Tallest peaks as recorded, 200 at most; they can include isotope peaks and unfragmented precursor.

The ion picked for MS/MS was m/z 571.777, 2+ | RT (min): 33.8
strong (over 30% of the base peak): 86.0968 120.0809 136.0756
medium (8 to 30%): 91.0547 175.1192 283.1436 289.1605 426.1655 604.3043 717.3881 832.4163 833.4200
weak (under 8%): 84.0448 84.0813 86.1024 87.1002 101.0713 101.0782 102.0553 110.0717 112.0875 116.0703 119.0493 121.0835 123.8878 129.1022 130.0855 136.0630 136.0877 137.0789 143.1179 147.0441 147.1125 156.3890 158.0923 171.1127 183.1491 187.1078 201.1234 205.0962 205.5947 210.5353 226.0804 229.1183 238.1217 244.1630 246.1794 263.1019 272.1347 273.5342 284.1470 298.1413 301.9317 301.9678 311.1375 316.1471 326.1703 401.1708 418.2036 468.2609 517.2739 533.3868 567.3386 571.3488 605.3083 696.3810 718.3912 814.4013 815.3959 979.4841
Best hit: YFDLSVENR 0.99
Modified residues: none
Formula: C51H75N13O17
Calculated mass: 1141.5404 Da
Share of listed intensity explained: 78%
Precursor neutral mass: 1141.539 Da
Ion assignments: Imm-E-H2O at 84.0448 | Imm-L/I at 86.0968 | Imm-L/I M+1 at 87.1002 | Imm-E at 102.0553 | Imm-R-NH3 at 112.0875 | Imm-F at 120.0809 | Imm-F M+1 at 121.0835 | Imm-Y at 136.0756 | Imm-Y M+1 at 137.0789 | y_1-NH3 at 158.0923 | y_1 at 175.1192 | int(SV) at 187.1078 | int(LS) at 201.1234 | int(DL) at 229.1183 | int(FD) at 263.1019 | y_2-NH3 at 272.1347 | a_2 at 283.1436 | a_2 M+1 at 284.1470 | y_2 at 289.1605 | b_2 at 311.1375 | y_3 at 418.2036 | b_3 at 426.1655 | y_4 at 517.2739 | y_5 at 604.3043 | y_5 M+1 at 605.3083 | y_6 at 717.3881 | y_6 M+1 at 718.3912 | y_7-H2O at 814.4013 | y_7 at 832.4163 | y_7 M+1 at 833.4200 | y_8 at 979.4841

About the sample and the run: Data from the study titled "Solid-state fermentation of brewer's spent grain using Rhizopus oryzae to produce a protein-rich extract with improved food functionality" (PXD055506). Species in the dataset: Hordeum vulgare and Rhizopus arrhizus. Conditions of this sample: treatment: solid-state fermentation with Rhizopus oryzae. The peptides result from digestion with trypsin. Instrument: Q Exactive HF (fragmentation by HCD).